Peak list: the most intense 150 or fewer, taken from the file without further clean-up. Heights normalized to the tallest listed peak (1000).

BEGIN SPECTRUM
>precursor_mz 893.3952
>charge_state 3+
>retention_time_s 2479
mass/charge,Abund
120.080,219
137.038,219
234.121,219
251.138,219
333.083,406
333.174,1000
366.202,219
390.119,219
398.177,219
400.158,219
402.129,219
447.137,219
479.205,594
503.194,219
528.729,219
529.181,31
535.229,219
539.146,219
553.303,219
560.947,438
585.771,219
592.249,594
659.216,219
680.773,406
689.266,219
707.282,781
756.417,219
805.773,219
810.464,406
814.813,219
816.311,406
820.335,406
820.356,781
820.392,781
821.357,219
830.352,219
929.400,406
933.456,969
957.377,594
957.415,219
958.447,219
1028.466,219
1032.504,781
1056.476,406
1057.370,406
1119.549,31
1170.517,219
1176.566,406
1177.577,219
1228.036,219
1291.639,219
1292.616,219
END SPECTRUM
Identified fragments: y3 = 333.174, y5 = 535.229, y6 = 592.249, y7 = 707.282, y8 = 820.356, y9 = 933.456, y10 = 1032.504, y11 = 1119.549, y12 = 1176.566, y13 = 1291.639, b7 = 957.415, b7++ = 479.205, b8 = 1056.476, b8++ = 528.729, b9 = 1170.517, b9++ = 585.771, y7-H2O = 689.266, b14-H2O++ = 814.813, a7 = 929.400, a8 = 1028.466, internal-GC(cam)D = 333.083, internal-FHD = 400.158, imm. F = 120.080, y8 iso1 = 821.357, y12 iso1 = 1177.577
ID: LHFHDC(cam)FVNGC(cam)DGSVLLDGSDGEK
Probability: 99%
Modifications: carbamidomethylation on C6 and carbamidomethylation on C11; Formula: C113H168N32O40S2; Precursor error: +3.8 ppm; Intensity explained: 56%; Bonds covered: 13 of 23; Observed mass: 2677.164 Da; Order taken from the database: L1-F7, G10-C11, S20-D21, G22-K24

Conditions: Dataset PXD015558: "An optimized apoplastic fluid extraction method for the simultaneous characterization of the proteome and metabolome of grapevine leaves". This one is from Vitis vinifera. Sample conditions: material: leaf apoplastic fluid; extract: apoplastic proteins, methanol/ammonium acetate precipitated, in-gel trypsin digest. Enzyme: trypsin. What were the spectra measured on? TripleTOF 6600.